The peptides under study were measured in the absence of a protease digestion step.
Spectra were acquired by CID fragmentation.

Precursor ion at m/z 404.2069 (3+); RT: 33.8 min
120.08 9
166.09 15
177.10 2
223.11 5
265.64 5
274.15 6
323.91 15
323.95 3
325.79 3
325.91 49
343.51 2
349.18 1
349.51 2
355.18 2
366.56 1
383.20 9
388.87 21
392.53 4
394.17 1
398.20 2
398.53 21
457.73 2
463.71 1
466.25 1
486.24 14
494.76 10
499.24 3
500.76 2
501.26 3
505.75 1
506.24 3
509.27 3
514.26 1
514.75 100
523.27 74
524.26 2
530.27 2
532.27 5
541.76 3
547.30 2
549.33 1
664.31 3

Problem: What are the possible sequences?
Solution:
#1 KRFDNRGGGGF - 0.99

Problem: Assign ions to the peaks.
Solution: 514.75 -> b10-NH3²⁺ | 523.27 -> b10²⁺ | 398.53 -> precursor-NH3³⁺ | 166.09 -> y1 | 486.24 -> b9-NH3²⁺ | 494.76 -> b9²⁺ | 120.08 -> imm F | 274.15 -> b4²⁺ | 265.64 -> b4-NH3²⁺ | 223.11 -> y2 | 664.31 -> y7 | 541.76 -> y10²⁺ | 398.20 -> precursor-H2O³⁺ | 530.27 -> b4-NH3 | 547.30 -> b4 | 457.73 -> b8-NH3²⁺ | 466.25 -> b8²⁺ | 394.17 -> y5 | 514.26 -> b10-H2O²⁺ | 463.71 -> y9²⁺

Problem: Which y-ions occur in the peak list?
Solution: y1, y2, y5, y7, y9 and y10.

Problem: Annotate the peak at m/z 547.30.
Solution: Peak m/z 547.30 -> b4: the first 4 residues (KRFD), charge 1+.